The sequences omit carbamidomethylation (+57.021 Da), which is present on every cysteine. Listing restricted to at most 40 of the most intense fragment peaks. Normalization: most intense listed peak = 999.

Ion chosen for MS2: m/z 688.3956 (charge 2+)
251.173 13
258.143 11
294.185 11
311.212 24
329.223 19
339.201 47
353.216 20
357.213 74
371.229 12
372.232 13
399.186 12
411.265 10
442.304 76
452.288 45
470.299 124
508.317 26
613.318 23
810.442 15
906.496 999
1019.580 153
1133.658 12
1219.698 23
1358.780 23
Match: GVSLLPSDVK(+86.04)FK, 40%
Observed mass: 1374.777 Da
Peak identities: 294.185 is y2, 339.201 is b4-H2O, 357.213 is b4, 399.186 is int(PSDV), 411.265 is int(SLLP), 442.304 is a5, 452.288 is b5-H2O, 470.299 is b5, 508.317 is y3, 613.318 is int(PSDVK(+86.04)), 906.496 is y7, 1019.580 is y8, 1219.698 is y10

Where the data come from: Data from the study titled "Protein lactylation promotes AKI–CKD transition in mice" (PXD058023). The sample derives from Mus musculus. Experimental condition: material: kidney. Digestion of the proteins employed trypsin. The mass spectrometer used for acquisition was timsTOF Pro. Processing: isotope clusters collapsed and converted to charge 1; other peaks left as measured.